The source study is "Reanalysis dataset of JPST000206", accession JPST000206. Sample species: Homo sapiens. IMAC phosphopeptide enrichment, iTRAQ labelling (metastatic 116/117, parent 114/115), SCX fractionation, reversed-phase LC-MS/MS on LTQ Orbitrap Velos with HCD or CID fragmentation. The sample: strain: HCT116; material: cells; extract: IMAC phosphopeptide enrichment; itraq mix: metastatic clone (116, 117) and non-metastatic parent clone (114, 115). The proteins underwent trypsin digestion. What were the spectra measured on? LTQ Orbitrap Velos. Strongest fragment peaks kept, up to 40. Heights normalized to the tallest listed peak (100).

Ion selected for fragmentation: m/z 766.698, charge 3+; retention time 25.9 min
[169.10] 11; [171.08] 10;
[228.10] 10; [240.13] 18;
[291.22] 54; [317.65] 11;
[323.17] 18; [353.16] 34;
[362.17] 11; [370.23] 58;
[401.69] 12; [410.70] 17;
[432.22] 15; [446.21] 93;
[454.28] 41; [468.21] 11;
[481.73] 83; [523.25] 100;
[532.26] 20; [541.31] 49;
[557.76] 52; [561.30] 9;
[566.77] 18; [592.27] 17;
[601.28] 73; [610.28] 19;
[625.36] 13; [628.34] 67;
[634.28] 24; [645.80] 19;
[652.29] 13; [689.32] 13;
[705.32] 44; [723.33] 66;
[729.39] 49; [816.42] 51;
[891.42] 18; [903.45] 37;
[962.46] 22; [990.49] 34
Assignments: 169.10 -> int(AP), 240.13 -> int(APA), 291.22 -> y1, 317.65 -> b4-H2O 2+, 353.16 -> b5-H2O 2+, 362.17 -> b5 2+, 370.23 -> b2-H3PO4, 401.69 -> b6-H2O 2+, 410.70 -> b6 2+, 446.21 -> b7 2+, 454.28 -> y2, 468.21 -> b2, 481.73 -> b8 2+, 523.25 -> b9-H2O 2+, 532.26 -> b9 2+, 541.31 -> y3, 566.77 -> b10-H2O 2+, 610.28 -> b11-H2O 2+, 625.36 -> b5-H3PO4, 628.34 -> y4, 634.28 -> b4-H2O, 645.80 -> b12-H2O 2+, 652.29 -> b4, 689.32 -> b13-H2O 2+, 705.32 -> b5-H2O, 723.33 -> b5, 729.39 -> y5, 816.42 -> y6, 891.42 -> b7, 903.45 -> y7, 962.46 -> b8, 990.49 -> y8
Putative peptide: (itraq4)-RS(ph)PSAPAATSSASSSTSSYK(itraq4), 99%
Modified residues: an iTRAQ 4-plex tag on the N-terminus, phosphorylation on S2 and an iTRAQ 4-plex tag on K20 | Chemical formula: C86[13C]6H153N26[15N]2O38P | Theoretical neutral mass: 2297.0780 Da | Matched intensity: 85% | Backbone bonds with an ion: 15 of 19 | Species: Homo sapiens